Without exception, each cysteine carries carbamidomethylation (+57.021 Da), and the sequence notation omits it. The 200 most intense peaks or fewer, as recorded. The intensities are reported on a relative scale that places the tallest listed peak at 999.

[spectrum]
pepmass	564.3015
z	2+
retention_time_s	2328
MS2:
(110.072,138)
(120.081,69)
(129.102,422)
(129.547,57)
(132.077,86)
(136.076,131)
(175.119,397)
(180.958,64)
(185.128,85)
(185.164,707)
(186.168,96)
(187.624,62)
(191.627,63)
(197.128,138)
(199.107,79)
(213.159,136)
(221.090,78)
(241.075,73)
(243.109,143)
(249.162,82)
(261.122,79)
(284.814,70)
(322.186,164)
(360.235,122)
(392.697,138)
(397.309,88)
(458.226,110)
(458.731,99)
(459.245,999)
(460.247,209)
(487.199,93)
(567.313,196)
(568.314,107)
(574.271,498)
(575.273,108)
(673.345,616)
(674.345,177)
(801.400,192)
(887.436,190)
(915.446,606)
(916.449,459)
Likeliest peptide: VLNQVDHFR - 99%
Modified residues: none
Formula: C50H78N16O14
Calculated mass: 1126.5883 Da
Protein match: Beta-1,4-galactosyltransferase 7 (B4GALT7, Q9UBV7)
Protein positions: 130-138
Taxon: Homo sapiens
Residues the ladder does not order: V1-L2
What each peak is: 175.119 y1, 322.186 y2, 459.245 y3, 574.271 y4, 673.345 y5, 801.400 y6, 915.446 y7, 458.226 y7^2+, 213.159 b2, 185.164 a2, 243.109 int NQ, 110.072 imm(H), 120.081 imm(F), 186.168 a2 isotope, 458.731 y7^2+ isotope, 460.247 y3 isotope, 575.273 y4 isotope, 674.345 y5 isotope, 916.449 y7 isotope

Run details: Species sampled: Homo sapiens. The method of fragmentation was HCD.